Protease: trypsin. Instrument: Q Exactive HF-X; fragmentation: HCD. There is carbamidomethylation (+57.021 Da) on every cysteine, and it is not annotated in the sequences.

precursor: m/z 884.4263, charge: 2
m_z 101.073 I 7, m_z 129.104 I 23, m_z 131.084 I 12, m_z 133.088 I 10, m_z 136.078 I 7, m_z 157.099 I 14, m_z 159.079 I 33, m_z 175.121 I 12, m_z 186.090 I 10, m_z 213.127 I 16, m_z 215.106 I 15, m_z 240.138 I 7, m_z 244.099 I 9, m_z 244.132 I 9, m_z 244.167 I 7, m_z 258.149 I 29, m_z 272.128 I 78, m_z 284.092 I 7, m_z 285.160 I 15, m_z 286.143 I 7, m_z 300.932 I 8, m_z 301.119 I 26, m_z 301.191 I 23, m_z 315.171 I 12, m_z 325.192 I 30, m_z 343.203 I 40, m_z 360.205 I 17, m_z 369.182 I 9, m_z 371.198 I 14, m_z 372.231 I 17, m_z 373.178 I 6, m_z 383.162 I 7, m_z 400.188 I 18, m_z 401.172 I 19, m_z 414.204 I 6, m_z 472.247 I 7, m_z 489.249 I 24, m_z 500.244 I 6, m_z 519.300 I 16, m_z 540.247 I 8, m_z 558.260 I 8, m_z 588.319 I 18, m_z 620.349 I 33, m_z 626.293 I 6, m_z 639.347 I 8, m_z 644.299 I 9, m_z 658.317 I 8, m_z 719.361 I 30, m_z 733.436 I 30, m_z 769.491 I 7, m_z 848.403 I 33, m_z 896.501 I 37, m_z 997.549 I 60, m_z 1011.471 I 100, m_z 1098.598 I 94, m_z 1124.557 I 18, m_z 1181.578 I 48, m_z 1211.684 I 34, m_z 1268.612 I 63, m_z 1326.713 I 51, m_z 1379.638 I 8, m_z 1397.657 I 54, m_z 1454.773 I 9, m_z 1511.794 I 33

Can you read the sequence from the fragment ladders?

The precursor at m/z 884.4263 with charge 2+ has a neutral mass of 1766.838 Da.

Here is the y series, read from the C-terminus and starting from water plus a proton (19.018):
y1 175.121: +156.103 = R
y3 360.205: +185.084 = possibly A + N, or G + Q
y4 489.249: +129.044 = E
y5 588.319: +99.070 = V
y6 719.361: +131.042 = M
y7 848.403: +129.042 = E
y8 1011.471: +163.068 = Y
y9 1124.557: +113.086 = L/I
y10 1181.578: +57.021 = G
y11 1268.612: +87.034 = S
y12 1397.657: +129.045 = E
Delta (MH+ - last y): 370.19 = an unassigned stretch

We read the b series from the N-terminus, starting from a proton (1.007):
b2 215.106: +214.099 = possibly D + V
b3 272.128: +57.022 = G
b4 371.198: +99.070 = V
b5 500.244: +129.046 = E
b7 644.299: +144.055 = possibly G + S

That gives <gap 214.099>GVESGLYEMVE<gap 185.084>R; these steps do not settle the rest. Leu and Ile weigh the same, so both are written L.

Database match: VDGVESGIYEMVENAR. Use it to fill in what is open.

- VD: calculated 214.095, observed 214.099
- NA: calculated 185.080, observed 185.084
The peptide's calculated mass is 1766.815 Da.

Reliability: 0.99
Identified fragments:
175.121 → y1
360.205 → y3
489.249 → y4
588.319 → y5
719.361 → y6
848.403 → y7
1011.471 → y8
1124.557 → y9
1181.578 → y10
1268.612 → y11
1397.657 → y12
215.106 → b2
272.128 → b3
371.198 → b4
500.244 → b5
644.299 → b7
626.293 → y11-NH3++
1379.638 → y12-H2O
244.132 → a3
343.203 → a4
472.247 → a5
286.143 → internal-GVE
373.178 → internal-GVES
401.172 → internal-DGVE
414.204 → internal-VENA
136.078 → immonium Y
Likely co-fragmented peptide: SAVGQDLTTYITFAGPK/2 at m/z 884.97, with b2 159.079, y2 244.167, b3 258.149, y3 301.191, b4 315.171, y4 372.231, y5 519.300, b6 558.260, y6 620.349, y7 733.436, y8 896.501, y9 997.549, y10 1098.598, y11 1211.684, y12 1326.713, y13 1454.773, y14 1511.794